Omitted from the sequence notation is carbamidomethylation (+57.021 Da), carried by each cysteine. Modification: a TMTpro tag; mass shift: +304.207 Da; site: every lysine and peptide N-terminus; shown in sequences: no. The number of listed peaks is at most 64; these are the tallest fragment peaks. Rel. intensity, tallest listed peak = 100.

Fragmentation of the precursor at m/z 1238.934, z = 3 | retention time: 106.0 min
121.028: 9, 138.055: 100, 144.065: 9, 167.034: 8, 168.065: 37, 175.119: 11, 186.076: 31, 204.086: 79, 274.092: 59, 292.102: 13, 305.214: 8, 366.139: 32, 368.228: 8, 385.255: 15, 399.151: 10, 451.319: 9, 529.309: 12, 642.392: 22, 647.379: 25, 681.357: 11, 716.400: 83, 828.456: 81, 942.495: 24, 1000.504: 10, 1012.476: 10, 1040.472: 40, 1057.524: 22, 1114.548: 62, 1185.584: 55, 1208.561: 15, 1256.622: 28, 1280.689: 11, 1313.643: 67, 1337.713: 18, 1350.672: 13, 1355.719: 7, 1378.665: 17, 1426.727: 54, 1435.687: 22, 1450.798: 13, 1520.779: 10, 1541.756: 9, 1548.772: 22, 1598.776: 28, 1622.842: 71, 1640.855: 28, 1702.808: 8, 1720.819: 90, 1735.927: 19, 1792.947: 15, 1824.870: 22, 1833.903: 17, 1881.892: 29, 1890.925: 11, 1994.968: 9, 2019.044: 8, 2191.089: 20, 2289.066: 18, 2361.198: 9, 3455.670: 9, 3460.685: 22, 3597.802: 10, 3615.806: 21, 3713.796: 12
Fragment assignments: y1+ +R (175.119) | y3+ +PL (385.255) | y5+ +GS (529.309) | y6+ +L (642.392) | y8+ +GE (828.456) | y10+ +GD (1000.504) | y11+ +G (1057.524) | y12+ +G (1114.548) | y13+ +A (1185.584) | y14+ +A (1256.622) | y15+ +G (1313.643) | y16+ +L (1426.727) | y17+ +D (1541.756) | y18+ +G (1598.776) | y20+ +PE (1824.870) | y21+ +G (1881.892) | y22+ +I (1994.968) | b3+ +ARD (647.379) | b6+ +S[+79.9663]PE (1040.472) | b8+ +PA (1208.561) | b10+ +GL (1378.665) | b11+ +G (1435.687) | b12+ +I (1548.772) | b14+ +GD (1720.819) | b15+ +I (1833.903) | b16+ +G (1890.925) | b20+ (2289.066) | y3-NH3+ (368.228) | b4-H3PO4+ (716.400) | b6-H3PO4+ (942.495) | b10-H3PO4+ (1280.689) | b11-H3PO4+ (1337.713) | b12-H3PO4+ (1450.798) | b14-H3PO4+ (1622.842) | b14-H2O+ (1702.808) | b15-H3PO4+ (1735.927) | b16-H3PO4+ (1792.947) | b18-H3PO4+ (2019.044) | b20-H3PO4+ (2191.089) | b22-H3PO4+ (2361.198) | a6+ (1012.476) | a10+ (1350.672) | a12+ (1520.779) | int PEGD (399.151) | tag ion (305.214)
ID: ARDS[+79.9663]PEPAGLGIGDIGPEGDLGAAGGGDGELGSPLR
Assignment confidence: 0.99
Mods: phosphorylation on S4; Monoisotopic mass: 3713.7859 Da; Cleavages seen: 23 of 35; Observed mass: 3713.780 Da

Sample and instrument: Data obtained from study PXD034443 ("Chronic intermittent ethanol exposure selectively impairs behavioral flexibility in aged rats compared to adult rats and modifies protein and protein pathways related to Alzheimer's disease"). The analysed material came from Rattus norvegicus. Sample details: material: hippocampus; time: aged (70 weeks old at start); extract: phosphopeptide enrichment; tmt mix: ethanol gavage and water gavage rats; fraction: 5. Protease used: trypsin. The peptides were measured on Q Exactive HF.